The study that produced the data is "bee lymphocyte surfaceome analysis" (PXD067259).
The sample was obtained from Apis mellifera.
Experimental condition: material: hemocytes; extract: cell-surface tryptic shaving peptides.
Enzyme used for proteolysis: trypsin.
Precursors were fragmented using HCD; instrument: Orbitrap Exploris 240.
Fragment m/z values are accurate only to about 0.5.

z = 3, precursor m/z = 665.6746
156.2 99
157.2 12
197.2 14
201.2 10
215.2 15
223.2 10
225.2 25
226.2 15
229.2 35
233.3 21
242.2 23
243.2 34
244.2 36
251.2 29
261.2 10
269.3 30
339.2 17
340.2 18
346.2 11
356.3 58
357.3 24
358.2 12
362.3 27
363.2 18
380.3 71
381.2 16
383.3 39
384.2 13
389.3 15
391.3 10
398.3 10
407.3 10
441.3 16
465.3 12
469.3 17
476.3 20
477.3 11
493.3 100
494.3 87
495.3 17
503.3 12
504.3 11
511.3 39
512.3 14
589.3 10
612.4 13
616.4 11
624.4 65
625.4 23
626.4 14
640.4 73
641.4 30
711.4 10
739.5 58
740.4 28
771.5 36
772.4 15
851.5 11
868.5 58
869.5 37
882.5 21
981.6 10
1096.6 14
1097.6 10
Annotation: y1 at 156.2, y2 at 269.3, y3 at 383.3, y4 at 511.3, y5 at 624.4, y6 at 771.5, b2 at 243.2, b3 at 380.3, b4 at 493.3, b5 at 640.4, b6 at 739.5, b7 at 868.5, b8 at 981.6, b9 at 1096.6, y2-H2O at 251.2, y7-NH3 at 882.5, b2-H2O at 225.2, b3-H2O at 362.3, b4-NH3 at 476.3, b7-NH3 at 851.5, a2 at 215.2, a4 at 465.3, a5 at 612.4, b3 13C at 381.2, y3 13C at 384.2, y4 13C at 512.3, y5 13C at 625.4, b5 13C at 641.4, b6 13C at 740.4, y6 13C at 772.4, b7 13C at 869.5, b9 13C at 1097.6
Possible peptides:
1. NQHLFVELDQFIQNLH 0.99
PTMs: none | Calculated monoisotopic mass: 1994.0010 Da | Precursor error: +0.5 ppm | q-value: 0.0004 | Protein match: Hexamerin 110 (Hex110, A0A7M6UMR7) | Cleavage: one end was not made by the enzyme | Residues the ladder does not order: N1-Q2